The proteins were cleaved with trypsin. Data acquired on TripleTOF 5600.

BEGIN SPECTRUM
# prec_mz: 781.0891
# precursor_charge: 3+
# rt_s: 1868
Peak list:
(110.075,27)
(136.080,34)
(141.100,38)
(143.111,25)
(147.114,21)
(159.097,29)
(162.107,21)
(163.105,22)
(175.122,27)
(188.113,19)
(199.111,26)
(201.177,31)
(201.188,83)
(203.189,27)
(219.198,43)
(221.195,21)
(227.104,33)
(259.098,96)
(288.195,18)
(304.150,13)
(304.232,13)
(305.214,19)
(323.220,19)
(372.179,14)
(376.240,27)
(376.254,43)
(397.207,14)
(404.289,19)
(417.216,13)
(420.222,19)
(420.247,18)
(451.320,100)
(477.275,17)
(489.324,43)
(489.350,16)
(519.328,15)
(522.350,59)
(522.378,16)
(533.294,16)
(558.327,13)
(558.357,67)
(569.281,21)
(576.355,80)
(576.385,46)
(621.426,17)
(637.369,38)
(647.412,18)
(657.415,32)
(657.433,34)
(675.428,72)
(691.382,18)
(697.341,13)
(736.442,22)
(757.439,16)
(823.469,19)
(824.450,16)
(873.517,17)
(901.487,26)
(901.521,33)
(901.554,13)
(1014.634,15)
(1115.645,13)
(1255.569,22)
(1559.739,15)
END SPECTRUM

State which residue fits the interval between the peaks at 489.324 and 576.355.
With a residue mass of 87.032, serine (S) matches the gap of 87.031.

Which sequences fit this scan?
[iTRAQ8plex]-ALSVPELTQQM[Oxidation]WDAK[iTRAQ8plex]
Assignment confidence: 99%

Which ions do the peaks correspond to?
451.320 -> y1 | 576.355 -> b3 | 675.428 -> b4 | 558.357 -> b3-H2O | 522.350 -> y2 | 489.324 -> b2 | 376.254 -> b1 | 637.369 -> y3 | 901.521 -> b6 | 657.415 -> b4-H2O | 823.469 -> y4 | 697.341 -> internal PELTQQ | 1115.645 -> b8

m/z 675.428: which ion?
It is b4 at m/z 675.428: the first 4 residues (ALSV), charge 1+.

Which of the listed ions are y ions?
y1, y2, y3 and y4.